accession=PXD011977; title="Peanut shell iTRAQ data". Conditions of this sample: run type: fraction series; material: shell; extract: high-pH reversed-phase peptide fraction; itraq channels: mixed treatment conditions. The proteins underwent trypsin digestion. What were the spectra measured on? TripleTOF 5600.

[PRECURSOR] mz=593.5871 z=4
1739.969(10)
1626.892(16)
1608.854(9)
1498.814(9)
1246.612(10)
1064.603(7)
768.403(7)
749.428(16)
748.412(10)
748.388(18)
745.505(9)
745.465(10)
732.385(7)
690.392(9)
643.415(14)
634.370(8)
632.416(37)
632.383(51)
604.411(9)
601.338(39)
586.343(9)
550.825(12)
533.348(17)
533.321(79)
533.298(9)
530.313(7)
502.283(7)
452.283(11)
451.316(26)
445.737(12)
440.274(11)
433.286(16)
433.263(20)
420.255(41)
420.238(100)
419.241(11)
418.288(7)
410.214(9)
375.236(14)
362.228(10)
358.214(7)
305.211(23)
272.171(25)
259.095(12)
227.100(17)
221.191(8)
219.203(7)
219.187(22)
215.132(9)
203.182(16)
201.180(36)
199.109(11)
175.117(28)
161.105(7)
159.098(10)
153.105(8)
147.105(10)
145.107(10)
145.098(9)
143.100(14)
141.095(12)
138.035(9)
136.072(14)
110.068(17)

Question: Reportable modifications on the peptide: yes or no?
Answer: Modified: yes (an iTRAQ 8-plex tag on the N-terminus and an iTRAQ 8-plex tag on K9).

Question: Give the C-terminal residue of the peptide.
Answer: R, arginine.

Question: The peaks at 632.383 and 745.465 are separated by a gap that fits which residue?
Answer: The spacing comes out at 113.082. That corresponds to leucine or isoleucine (L/I), residue mass 113.084.

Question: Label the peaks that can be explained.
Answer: 420.238: b1; 533.321: b2; 632.383: b3; 601.338: y5; 175.117: y1; 305.211: cleaved tag; 748.388: y6; 1626.892: y11; 749.428: y10^2; 375.236: y3; 745.465: b4; 1739.969: y12; 1608.854: y11-H2O; 634.370: y8^2; 358.214: y3-NH3

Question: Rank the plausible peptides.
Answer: [iTRAQ8plex]-DIVIEETSK[iTRAQ8plex]FPELSR
Assignment confidence: 0.99

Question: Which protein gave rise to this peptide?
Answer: Sucrose-phosphatase (Ahy_A02g005746, A0A445E7P4), residues 105 to 119.

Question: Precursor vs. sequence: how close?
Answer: Since the calculated m/z is 593.5887, the error works out to -2.7 ppm.

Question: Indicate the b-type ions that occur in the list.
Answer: b1, b2, b3 and b4.

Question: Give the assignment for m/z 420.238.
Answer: You are looking at b1 at m/z 420.238, which corresponds to the first residue (D), charge 1+.